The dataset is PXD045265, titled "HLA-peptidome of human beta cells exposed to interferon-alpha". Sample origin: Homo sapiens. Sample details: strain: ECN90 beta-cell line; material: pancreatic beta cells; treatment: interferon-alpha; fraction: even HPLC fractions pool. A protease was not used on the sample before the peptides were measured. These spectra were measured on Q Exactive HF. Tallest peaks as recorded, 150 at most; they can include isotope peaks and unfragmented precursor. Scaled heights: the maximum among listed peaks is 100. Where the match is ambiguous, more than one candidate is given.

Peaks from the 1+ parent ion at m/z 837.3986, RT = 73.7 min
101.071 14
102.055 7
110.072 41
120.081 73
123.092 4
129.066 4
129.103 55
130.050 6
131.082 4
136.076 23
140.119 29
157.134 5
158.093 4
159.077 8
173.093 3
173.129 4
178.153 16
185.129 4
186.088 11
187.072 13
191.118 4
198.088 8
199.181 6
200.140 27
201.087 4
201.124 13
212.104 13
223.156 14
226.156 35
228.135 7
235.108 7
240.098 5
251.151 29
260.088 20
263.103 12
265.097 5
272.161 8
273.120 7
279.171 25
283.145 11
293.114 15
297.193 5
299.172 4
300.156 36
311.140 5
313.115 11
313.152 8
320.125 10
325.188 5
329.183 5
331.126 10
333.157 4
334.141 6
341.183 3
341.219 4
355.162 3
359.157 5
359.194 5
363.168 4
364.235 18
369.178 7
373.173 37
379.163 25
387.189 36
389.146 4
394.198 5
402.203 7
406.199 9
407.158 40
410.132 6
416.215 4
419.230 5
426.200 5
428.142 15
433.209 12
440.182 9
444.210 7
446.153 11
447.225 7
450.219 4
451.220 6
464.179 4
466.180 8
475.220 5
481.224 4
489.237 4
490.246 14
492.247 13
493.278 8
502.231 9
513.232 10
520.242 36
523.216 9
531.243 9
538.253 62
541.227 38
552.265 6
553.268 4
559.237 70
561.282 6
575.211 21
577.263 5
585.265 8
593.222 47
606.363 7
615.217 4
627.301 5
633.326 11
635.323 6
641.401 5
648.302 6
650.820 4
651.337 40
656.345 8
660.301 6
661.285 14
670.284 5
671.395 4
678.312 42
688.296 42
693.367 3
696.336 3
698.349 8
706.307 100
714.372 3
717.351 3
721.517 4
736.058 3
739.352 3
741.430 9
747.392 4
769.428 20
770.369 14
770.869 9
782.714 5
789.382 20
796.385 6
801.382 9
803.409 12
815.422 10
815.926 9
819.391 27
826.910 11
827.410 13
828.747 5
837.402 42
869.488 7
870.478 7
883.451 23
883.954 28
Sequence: GEISGDFL (very strong)
PTMs: none
Formula: C37H56N8O14
Calculated mass: 836.3916 Da
Mass error: -0.3 ppm
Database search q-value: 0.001
Source protein: Centriole and centriolar satellite protein OFD1 (OFD1, O75665)
Species: Homo sapiens
Observed mass: 836.391 Da
Residues whose order the peaks leave open: G1-E2
What each peak is: {"102.055": "imm. E", "120.081": "imm. F", "159.077": "a2", "187.072": "b2", "260.088": "int(SGD)", "272.161": "a3", "279.171": "y2", "300.156": "b3", "320.125": "int(GDF)", "359.194": "a4", "369.178": "b4-H2O", "373.173": "int(ISGD)", "387.189": "b4", "394.198": "y3", "407.158": "int(SGDF)", "416.215": "a5", "426.200": "b5-H2O", "433.209": "y4-H2O", "444.210": "b5", "451.220": "y4", "520.242": "y5-H2O", "531.243": "a6", "538.253": "y5", "541.227": "b6-H2O", "559.237": "b6", "633.326": "y6-H2O", "651.337": "y6", "678.312": "a7", "688.296": "b7-H2O", "706.307": "b7", "819.391": "precursor-H2O", "837.402": "precursor"}